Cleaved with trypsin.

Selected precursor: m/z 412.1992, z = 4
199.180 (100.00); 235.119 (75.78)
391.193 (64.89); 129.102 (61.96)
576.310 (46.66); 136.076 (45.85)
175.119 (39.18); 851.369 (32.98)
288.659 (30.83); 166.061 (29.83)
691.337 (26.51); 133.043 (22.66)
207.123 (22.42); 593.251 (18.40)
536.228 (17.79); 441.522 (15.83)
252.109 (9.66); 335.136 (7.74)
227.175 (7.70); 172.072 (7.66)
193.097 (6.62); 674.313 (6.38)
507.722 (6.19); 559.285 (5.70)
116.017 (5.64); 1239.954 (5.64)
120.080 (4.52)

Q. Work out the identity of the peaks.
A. 175.119 [y1], 391.193 [y3], 576.310 [y5], 288.659 [y5++], 691.337 [y6], 851.369 [y7], 507.722 [y8++], 536.228 [y9++], 593.251 [y10++], 441.522 [y11+++], 227.175 [b2], 559.285 [y5-NH3], 674.313 [y6-NH3], 199.180 [a2], 172.072 [int(NG)], 207.123 [int(PH-CO)], 235.119 [int(PH)], 252.109 [int(HN)], 335.136 [int(NGY)], 133.043 [imm C(cam)], 136.076 [imm Y]

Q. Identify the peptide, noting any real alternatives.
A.
#1 LIPHNGYC[Carbamidomethyl]DGKSER: high, 99%

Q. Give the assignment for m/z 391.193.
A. The signal at m/z 391.193 is annotated y3: the last 3 residues (SER), charge 1+.

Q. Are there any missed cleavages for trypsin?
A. 1, after K11.

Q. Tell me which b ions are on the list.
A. b2.

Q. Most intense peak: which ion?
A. At m/z 199.180: a2, corresponding to the first 2 residues (LI), charge 1+, minus CO.